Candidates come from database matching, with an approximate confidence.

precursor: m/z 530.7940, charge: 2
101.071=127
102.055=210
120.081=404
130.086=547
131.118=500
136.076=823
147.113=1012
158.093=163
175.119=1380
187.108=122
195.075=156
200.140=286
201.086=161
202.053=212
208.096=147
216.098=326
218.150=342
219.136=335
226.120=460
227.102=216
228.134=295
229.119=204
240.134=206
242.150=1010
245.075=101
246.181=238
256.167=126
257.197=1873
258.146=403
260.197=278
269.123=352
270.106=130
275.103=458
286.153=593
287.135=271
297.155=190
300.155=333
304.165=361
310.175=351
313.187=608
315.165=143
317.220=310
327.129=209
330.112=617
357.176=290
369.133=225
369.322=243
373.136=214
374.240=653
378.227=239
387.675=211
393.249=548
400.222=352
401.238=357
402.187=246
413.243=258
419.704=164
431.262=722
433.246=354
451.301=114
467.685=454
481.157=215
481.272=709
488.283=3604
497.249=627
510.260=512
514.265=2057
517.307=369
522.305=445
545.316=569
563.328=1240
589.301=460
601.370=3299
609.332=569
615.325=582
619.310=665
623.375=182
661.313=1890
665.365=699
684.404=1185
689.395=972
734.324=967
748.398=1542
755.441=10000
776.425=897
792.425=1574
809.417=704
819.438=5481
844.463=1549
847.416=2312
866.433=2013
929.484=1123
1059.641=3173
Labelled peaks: 147.11 y1 +K; 260.20 y2 +L; 317.22 y3 +G; 374.24 y4 +G; 431.26 y5 +G; 488.28 y6 +G; 601.37 y7 +I; 748.40 y8 +M[Oxidation]; 819.44 y9 +A; 242.15 b2 +LQ; 313.19 b3 +A; 130.09 y1-NH3; 684.40 y8-CH4SO; 755.44 y9-CH4SO; 228.13 int. IGG; 101.07 immonium Q
Candidates:
- LQAM[Oxidation]IGGGGLK, 0.99
Calculated mass: 1059.5747 Da | Backbone bonds with an ion: 9 of 10 | Source protein: Mitochondrial carrier protein (CHLRE_06g286250v5, A0A2K3DQ02) | Species: Chlamydomonas reinhardtii | Neutral mass: 1059.573 Da | Stretches of unproven order: L1-Q2

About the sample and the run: Sample origin: Chlamydomonas reinhardtii. Conditions of this sample: material: cells, membrane-enriched pellet; treatment: UV-B; time: 16 h; medium: High Salt Medium. The digestion used trypsin. The peptides were measured on Q Exactive HF.